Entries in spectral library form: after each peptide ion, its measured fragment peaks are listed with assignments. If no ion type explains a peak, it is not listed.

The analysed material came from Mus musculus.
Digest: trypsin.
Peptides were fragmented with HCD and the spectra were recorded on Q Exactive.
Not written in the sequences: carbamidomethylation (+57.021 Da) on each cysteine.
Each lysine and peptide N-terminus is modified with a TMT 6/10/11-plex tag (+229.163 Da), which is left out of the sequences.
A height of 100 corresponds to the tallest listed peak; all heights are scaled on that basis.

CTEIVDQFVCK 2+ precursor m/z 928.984
101.071	4	imm. Q
120.081	8	imm. F
230.170	100	whole tag
244.093	3	DQ internal
362.205	12	a1
376.275	27	y1
390.200	21	b1
463.253	4	a2
491.248	7	b2
536.305	34	y2
592.295	8	a3
620.290	45	b3
635.373	14	y3
705.378	7	a4
733.374	25	b4
782.441	9	y4
832.442	14	b5
893.473	8	y5-17
910.499	20	y5
947.469	30	b6
1025.527	13	y6
1047.536	3	a7
1075.529	16	b7
1124.595	10	y7
1194.598	3	a8
1222.594	11	b8
1237.673	4	y8
1321.663	6	b9
1467.769	5	y10
P(correct): 0.99

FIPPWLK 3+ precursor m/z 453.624
120.081	2	imm. F
159.091	4	imm. W
230.170	21	whole tag
256.144	3	PW-28 internal
284.139	5	PW internal
349.243	7	a1
359.248	1	y1-17
376.275	40	y1
377.238	41	b1
381.191	3	PPW internal
462.327	12	a2
489.358	36	y2
490.322	100	b2
587.374	1	b3
675.437	9	y3
772.490	4	y4
P(correct): 0.99